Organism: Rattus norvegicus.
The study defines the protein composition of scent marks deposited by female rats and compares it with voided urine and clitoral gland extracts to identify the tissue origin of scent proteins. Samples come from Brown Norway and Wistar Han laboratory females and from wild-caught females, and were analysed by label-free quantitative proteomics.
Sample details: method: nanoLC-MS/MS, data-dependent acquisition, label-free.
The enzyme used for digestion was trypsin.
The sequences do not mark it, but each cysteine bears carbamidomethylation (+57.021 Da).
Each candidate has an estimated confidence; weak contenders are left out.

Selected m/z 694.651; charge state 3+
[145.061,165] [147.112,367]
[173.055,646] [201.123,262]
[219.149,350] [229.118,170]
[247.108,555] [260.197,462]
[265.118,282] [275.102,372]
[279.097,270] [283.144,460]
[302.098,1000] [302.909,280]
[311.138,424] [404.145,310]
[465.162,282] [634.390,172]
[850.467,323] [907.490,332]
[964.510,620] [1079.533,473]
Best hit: DGEYFVEYDGGN[+0.9840]TFNILK
Estimated probability: 95%
Not ruled out: none
Chemical formula: C95H132N20O33
Calculated mass: 2080.9266 Da
Share of listed intensity explained: 75%
Backbone bonds with an ion: 10 of 17
Ions assigned: 302.10 -> b3; 173.06 -> b2; 964.51 -> y9; 1079.53 -> y10; 260.20 -> y2; 283.14 -> YF-CO internal; 311.14 -> YF internal; 147.11 -> y1; 907.49 -> y8; 850.47 -> y7; 465.16 -> b4; 279.10 -> YD internal; 201.12 -> VE-CO internal; 634.39 -> y5; 229.12 -> VE internal; 145.06 -> a2